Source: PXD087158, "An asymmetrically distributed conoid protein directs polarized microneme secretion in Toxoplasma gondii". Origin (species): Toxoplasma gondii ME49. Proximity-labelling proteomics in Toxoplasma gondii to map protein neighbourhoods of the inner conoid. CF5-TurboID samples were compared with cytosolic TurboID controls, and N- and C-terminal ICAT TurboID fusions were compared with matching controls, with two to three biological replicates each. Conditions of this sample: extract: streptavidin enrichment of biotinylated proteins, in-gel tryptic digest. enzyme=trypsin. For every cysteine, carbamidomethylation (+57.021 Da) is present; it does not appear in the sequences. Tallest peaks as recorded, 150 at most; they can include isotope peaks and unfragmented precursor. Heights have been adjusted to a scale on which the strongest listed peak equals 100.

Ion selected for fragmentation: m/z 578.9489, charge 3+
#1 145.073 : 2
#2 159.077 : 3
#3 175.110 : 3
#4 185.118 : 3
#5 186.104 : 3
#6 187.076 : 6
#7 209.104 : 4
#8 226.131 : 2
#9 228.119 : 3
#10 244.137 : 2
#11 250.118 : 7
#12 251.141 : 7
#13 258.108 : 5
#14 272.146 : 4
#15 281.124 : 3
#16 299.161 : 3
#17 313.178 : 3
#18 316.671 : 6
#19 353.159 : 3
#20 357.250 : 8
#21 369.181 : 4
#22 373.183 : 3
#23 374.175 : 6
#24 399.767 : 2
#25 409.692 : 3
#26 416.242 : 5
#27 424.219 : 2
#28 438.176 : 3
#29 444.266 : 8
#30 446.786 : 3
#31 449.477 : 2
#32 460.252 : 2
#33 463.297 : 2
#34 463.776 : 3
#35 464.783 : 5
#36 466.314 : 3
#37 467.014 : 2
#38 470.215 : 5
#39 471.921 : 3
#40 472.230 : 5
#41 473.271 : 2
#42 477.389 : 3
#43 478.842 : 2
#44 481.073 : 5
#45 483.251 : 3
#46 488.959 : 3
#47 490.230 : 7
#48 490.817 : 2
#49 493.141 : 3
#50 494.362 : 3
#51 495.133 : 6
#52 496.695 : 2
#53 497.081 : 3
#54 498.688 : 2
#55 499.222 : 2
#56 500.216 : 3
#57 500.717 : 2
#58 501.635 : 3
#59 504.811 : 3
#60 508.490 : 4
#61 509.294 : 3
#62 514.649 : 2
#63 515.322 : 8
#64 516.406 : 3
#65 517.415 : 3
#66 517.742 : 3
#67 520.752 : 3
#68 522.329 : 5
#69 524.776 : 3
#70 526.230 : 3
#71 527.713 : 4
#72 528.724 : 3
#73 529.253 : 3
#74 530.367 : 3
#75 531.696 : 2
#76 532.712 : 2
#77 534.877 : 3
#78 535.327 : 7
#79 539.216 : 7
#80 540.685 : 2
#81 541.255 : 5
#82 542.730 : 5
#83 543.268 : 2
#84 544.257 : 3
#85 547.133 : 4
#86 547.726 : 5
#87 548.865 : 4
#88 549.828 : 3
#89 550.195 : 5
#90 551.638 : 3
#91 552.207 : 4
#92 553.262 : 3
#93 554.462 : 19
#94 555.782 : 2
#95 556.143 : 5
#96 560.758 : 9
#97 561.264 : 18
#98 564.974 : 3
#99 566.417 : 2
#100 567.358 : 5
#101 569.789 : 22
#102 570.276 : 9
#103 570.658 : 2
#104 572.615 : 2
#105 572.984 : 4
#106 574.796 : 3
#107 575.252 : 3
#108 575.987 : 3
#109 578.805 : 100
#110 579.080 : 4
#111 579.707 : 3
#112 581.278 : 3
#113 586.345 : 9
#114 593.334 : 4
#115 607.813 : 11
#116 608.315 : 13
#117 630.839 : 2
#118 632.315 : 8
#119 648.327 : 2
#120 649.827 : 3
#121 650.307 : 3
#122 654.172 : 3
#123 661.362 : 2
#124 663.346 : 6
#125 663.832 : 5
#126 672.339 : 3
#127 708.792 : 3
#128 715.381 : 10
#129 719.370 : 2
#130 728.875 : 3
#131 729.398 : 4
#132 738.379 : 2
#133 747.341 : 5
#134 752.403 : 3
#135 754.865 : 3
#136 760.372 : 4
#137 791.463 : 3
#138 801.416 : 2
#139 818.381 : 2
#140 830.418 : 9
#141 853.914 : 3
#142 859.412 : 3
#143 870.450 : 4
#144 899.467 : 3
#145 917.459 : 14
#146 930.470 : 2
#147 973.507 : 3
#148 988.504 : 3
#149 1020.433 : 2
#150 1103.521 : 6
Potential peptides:
1. HAPPSAADASDEAASPLK (0.90)
Modifications: none
Elemental formula: C73H115N21O28
Theoretical neutral mass: 1733.8220 Da
Precursor mass error: +1.6 ppm
Share of listed intensity explained: 13%
Backbone bonds with an ion: 9 of 17
Fragment assignments:
mz,ion
209.104,b2
357.250,y3
374.175,b8²⁺
409.692,b9²⁺
472.230,b5-H2O
515.322,y5
543.268,b6-H2O
575.252,b12²⁺
632.315,b7
747.341,b8
754.865,y16-H2O²⁺
818.381,b9
830.418,y8
917.459,y9
988.504,y10
1020.433,b11
1103.521,y11